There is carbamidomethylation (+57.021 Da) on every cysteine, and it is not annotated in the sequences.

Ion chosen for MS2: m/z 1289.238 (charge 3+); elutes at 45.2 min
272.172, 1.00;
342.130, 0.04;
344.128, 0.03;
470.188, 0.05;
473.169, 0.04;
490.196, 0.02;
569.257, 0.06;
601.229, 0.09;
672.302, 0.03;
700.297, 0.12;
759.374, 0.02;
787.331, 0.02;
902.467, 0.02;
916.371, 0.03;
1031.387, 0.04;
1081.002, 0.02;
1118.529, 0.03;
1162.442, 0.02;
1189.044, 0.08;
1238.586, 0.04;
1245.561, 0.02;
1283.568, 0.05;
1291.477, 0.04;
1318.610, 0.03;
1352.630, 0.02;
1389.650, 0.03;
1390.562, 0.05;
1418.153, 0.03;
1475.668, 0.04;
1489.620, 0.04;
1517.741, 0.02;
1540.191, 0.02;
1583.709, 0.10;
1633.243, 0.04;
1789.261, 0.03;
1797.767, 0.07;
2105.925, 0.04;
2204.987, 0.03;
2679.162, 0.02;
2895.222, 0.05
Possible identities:
- MPDEQVSEDMEVVSEQQNSADKAEASETESVVDPR 0.98
Modified residues: none
Chemical formula: C155H249N43O68S2
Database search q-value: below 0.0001
Protein match: Protein GrpE (grpE, Q7N1U7)
Neutral mass: 3864.692 Da
Order taken from the database: P2-D3, S14-E15, Q16-D21, E24-A25, S26-E27, T28-D33, P34-R35
Marked peaks:
272.172, 1.00 <y2+>;
342.130, 0.04 <int PDE>;
344.128, 0.03 <b3+>;
470.188, 0.05 <int PDEQ>;
473.169, 0.04 <b4+>;
490.196, 0.02 <?>;
569.257, 0.06 <int PDEQV>;
601.229, 0.09 <b5+>;
672.302, 0.03 <a6+>;
700.297, 0.12 <b6+>;
759.374, 0.02 <y14++>;
787.331, 0.02 <b7+>;
902.467, 0.02 <y8+>;
916.371, 0.03 <b8+>;
1031.387, 0.04 <b9+>;
1081.002, 0.02 <y20++>;
1118.529, 0.03 <y10+>;
1162.442, 0.02 <b10+>;
1189.044, 0.08 <y22++>;
1238.586, 0.04 <y23++>;
1245.561, 0.02 <y34+++>;
1283.568, 0.05 <prec-NH3+++>;
1291.477, 0.04 <b11+>;
1318.610, 0.03 <y12+>;
1352.630, 0.02 <y25++>;
1389.650, 0.03 <y13+>;
1390.562, 0.05 <b12+>;
1418.153, 0.03 <?>;
1475.668, 0.04 <y27++>;
1489.620, 0.04 <b13+>;
1517.741, 0.02 <y14+>;
1540.191, 0.02 <y28++>;
1583.709, 0.10 <y29++>;
1633.243, 0.04 <y30++>;
1789.261, 0.03 <b33-NH3++>;
1797.767, 0.07 <b33++>;
2105.925, 0.04 <?>;
2204.987, 0.03 <?>;
2679.162, 0.02 <?>;
2895.222, 0.05 <?>

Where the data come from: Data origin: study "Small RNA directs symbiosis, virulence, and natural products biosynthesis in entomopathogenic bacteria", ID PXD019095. The sample was sourced from Photorhabdus laumondii. Enzymatic digestion was performed using trypsin. Recorded on Q Exactive.